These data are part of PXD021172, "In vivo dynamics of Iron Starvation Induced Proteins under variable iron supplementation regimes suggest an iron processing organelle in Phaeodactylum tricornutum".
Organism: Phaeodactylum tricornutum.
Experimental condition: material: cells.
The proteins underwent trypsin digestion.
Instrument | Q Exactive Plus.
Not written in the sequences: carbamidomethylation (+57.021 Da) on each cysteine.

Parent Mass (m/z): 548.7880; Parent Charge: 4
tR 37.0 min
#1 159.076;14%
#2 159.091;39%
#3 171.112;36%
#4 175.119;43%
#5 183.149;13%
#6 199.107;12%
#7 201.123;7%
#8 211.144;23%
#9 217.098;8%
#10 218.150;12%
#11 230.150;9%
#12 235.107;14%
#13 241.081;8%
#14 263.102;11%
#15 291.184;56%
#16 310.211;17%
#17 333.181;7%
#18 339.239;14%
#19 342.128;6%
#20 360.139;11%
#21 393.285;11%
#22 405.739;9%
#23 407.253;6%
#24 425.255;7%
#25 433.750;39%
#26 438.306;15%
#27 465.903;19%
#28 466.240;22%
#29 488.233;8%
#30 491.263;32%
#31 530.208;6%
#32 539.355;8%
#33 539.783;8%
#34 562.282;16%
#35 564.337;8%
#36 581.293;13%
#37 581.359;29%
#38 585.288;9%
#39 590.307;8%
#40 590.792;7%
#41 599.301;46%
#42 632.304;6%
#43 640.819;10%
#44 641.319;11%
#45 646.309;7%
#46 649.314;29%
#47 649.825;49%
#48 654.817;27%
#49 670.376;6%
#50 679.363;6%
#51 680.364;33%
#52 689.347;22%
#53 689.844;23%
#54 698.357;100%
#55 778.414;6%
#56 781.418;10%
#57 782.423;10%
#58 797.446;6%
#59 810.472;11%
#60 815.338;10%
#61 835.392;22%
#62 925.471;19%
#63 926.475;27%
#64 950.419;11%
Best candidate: (ac)-SETKPLVPTTDDAVDHLRR
Assignment confidence: secure, 99%
Calculated mass: 2191.1233 Da
Error: -0.2 ppm
Matched intensity: 68%
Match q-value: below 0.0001
Species: Phaeodactylum tricornutum
Observed mass: 2191.123 Da
What each peak is: int(AV) 171.112; y1+ 175.119; int(PL-CO) 183.149; int(PT) 199.107; int(PL) 211.144; int(TK) 230.150; b2-H2O+ 241.081; y4++ 291.184; int(PLV) 310.211; int(KPL) 339.239; b3-H2O+ 342.128; b3+ 360.139; int(HLR) 407.253; y7++ 433.750; int(KPLV) 438.306; y12+++ 465.903; y12+++ isotope 466.240; b4+ 488.233; y8++ 491.263; int(PTTDD) 530.208; y4-NH3+ 564.337; y4+ 581.359; b5+ 585.288; y10-NH3++ 590.792; y10++ 599.301; y11-H2O++ 640.819; y11-H2O++ isotope 641.319; y11++ 649.825; b12-H2O++ 654.817; y5-NH3+ 679.363; b6-H2O+ 680.364; y12-H2O++ 689.347; y12-NH3++ 689.844; y12++ 698.357; b7+ 797.446
Probable second peptide in the scan: FDWSGTADAK (2+), giving y2+ 218.150; b2+ 263.102; y6+ 562.282; y7+ 649.314; y8+ 835.392; y9+ 950.419